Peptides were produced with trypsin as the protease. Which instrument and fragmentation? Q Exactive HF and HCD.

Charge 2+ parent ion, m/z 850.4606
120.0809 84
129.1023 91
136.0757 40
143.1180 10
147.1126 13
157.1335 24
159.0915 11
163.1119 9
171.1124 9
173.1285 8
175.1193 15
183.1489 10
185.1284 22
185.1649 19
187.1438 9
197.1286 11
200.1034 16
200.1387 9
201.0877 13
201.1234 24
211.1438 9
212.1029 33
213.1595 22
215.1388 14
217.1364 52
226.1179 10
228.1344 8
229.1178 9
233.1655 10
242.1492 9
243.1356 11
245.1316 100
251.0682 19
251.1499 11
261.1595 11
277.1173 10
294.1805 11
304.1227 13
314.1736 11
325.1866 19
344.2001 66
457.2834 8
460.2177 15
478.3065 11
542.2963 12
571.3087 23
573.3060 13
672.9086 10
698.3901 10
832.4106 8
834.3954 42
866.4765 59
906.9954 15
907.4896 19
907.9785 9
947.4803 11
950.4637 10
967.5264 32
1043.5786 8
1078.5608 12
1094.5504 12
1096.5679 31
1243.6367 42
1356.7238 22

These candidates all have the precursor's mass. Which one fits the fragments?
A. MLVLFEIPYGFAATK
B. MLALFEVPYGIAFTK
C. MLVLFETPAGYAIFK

Answer C: MLVLFETPAGYAIFK. Matched b and y ions stand at 8 for A, 2 for B and 12 for C.

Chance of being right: 99%
Fragment assignments:
245.1316  b2
129.1023  y1-H2O
120.0809  immonium F
344.2001  b3
866.4765  y8
217.1364  a2
1243.6367  y11
136.0757  immonium Y
967.5264  y9
1096.5679  y10
157.1335  AI-CO internal
1356.7238  y12
213.1595  LV internal
185.1284  AI internal
185.1649  LV-CO internal
460.2177  PAGYA internal
573.3060  PAGYAI internal
147.1126  y1
1078.5608  y10-H2O
261.1595  LF internal
294.1805  y2
478.3065  y4
226.1179  PAG internal
698.3901  y6
277.1173  FE internal
233.1655  LF-CO internal
457.2834  b4